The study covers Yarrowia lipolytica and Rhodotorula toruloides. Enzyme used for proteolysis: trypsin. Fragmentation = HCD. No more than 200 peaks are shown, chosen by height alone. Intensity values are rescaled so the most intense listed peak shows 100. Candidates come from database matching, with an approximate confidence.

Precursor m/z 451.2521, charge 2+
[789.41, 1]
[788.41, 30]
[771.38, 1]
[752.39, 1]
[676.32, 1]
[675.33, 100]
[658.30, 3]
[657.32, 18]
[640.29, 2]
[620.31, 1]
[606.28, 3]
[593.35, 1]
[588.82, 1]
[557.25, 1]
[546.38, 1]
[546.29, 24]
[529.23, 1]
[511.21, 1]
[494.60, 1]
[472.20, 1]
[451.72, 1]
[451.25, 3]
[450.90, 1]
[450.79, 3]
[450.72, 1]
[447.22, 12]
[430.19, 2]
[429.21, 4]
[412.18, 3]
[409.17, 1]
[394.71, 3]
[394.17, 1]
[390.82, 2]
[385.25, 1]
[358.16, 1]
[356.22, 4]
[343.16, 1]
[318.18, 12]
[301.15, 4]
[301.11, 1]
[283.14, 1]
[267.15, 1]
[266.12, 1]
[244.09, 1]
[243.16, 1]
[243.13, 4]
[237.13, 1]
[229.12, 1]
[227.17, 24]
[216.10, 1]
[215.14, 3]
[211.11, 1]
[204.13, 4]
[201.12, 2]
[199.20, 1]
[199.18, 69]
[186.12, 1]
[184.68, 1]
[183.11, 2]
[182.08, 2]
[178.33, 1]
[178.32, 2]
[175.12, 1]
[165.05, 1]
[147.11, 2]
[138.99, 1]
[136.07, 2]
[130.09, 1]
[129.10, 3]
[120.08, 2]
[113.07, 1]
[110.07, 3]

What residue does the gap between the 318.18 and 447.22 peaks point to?
The two peaks differ by 129.04; this matches glutamate (E), residue mass 129.04.

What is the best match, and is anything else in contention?
  LLEVENGK (confidence 99%)

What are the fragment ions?
129.10 (y1-H2O), 130.09 (y1-NH3), 147.11 (y1), 186.12 (y2-H2O), 199.18 (a2), 201.12 (int(EV-CO)), 204.13 (y2), 211.11 (int(EV-H2O)), 215.14 (int(LE-CO)), 216.10 (int(EN-CO)), 227.17 (b2), 229.12 (int(EV)), 243.13 (int(LE)), 244.09 (int(EN)), 301.11 (int(ENG)), 301.15 (y3-NH3), 318.18 (y3), 343.16 (int(VEN)), 356.22 (b3), 358.16 (int(EVE)), 394.71 (y7++), 429.21 (y4-H2O), 430.19 (y4-NH3), 447.22 (y4), 451.25 (p++), 472.20 (int(EVEN)), 546.29 (y5), 657.32 (y6-H2O), 658.30 (y6-NH3), 675.33 (y6), 771.38 (y7-NH3), 788.41 (y7), 789.41 (y7 isotope)

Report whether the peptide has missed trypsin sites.
Zero missed sites.

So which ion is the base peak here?
That peak, m/z 675.33, is y6: the last 6 residues (EVENGK), charge 1+.

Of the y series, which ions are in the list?
y1, y2, y3, y4, y5, y6 and y7.